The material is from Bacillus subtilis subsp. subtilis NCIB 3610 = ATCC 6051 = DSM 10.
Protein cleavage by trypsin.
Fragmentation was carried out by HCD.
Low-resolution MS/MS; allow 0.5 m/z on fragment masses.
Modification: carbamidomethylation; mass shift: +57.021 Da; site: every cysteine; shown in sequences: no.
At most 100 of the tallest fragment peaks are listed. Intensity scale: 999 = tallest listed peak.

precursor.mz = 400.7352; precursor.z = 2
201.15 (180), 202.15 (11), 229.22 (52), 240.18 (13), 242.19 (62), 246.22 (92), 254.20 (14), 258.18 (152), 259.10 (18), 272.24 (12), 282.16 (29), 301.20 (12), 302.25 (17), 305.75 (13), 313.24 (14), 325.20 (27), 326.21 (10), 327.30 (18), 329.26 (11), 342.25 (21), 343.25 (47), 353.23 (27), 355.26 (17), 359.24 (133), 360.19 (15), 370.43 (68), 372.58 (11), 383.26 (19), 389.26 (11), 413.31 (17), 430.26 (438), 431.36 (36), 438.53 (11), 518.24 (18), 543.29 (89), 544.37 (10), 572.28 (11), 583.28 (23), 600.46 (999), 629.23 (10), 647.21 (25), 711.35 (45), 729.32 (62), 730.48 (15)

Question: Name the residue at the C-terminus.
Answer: Arginine, R.

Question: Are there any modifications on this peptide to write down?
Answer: No.

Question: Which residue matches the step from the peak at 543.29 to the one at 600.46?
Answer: Observed 57.17, residue mass 57.02, matched to glycine (G).

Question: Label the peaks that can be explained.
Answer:
246.22 → y2 +AR
359.24 → y3 +I
430.26 → y4 +A
543.29 → y5 +L
600.46 → y6 +G
729.32 → y7 +E
201.15 → b2 +AE
258.18 → b3 +G
229.22 → y2-NH3
342.25 → y3-NH3
711.35 → y7-H2O
353.23 → b4-H2O
343.25 → a4
360.19 → y3 M+1
431.36 → y4 M+1
544.37 → y5 M+1
730.48 → y7 M+1

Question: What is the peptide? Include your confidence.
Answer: AEGLAIAR
Reliability: near certain, 99%

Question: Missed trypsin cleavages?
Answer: None present.

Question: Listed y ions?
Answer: y2, y3, y4, y5, y6 and y7.

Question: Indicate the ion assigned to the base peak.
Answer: The peak at m/z 600.46 is assigned to y6, which represents the last 6 residues (GLAIAR), charge 1+.

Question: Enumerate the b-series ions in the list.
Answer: b2 and b3.